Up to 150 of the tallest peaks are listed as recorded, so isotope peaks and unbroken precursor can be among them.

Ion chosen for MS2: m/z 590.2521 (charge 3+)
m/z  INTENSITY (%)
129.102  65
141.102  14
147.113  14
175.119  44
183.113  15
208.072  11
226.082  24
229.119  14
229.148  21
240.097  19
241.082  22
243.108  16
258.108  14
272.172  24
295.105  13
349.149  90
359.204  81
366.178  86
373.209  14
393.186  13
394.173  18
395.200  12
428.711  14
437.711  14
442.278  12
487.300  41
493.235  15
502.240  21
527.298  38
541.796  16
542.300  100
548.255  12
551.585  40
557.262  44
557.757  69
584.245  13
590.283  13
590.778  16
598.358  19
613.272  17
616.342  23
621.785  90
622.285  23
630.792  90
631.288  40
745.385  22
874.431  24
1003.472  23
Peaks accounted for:
- y1, 175.119
- y2, 272.172
- y3, 359.204
- y4, 487.300
- y5, 616.342
- y6, 745.385
- y7, 874.431
- y7++, 437.711
- y8, 1003.472
- y8++, 502.240
- y10++, 630.792
- b2, 243.108
- y7-H2O++, 428.711
- y8-H2O++, 493.235
- y9-H2O++, 557.262
- y9-NH3++, 557.757
- y10-H2O++, 621.785
- b2-NH3, 226.082
- parent-H2O+++, 584.245
- internal-VE, 229.119
- internal-EQ-H2O, 240.097
- internal-EQ, 258.108
- y10-H2O++ M+1, 622.285
Putative peptide: QNS(ph)VEQEEEEKSPR
ID confidence: 99%
Mods: phosphorylation on S3
Formula: C67H110N21O33P
Theoretical neutral mass: 1767.7313 Da
Error: +1.8 ppm
Matched intensity: 51%
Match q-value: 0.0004
Protein's organism: Caenorhabditis elegans
Measured neutral mass: 1767.734 Da

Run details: Sample source (organism): Caenorhabditis elegans. The sample: material: whole animals, neuronal proteins labelled by TurboID; genotype: pan-neuronal pkc-1(A160E) gain of function; pan-neuronal TurboID; time: young adult; extract: streptavidin-enriched proteins, phosphopeptides. Protease: trypsin. Instrument = Q Exactive HF; fragmentation = HCD.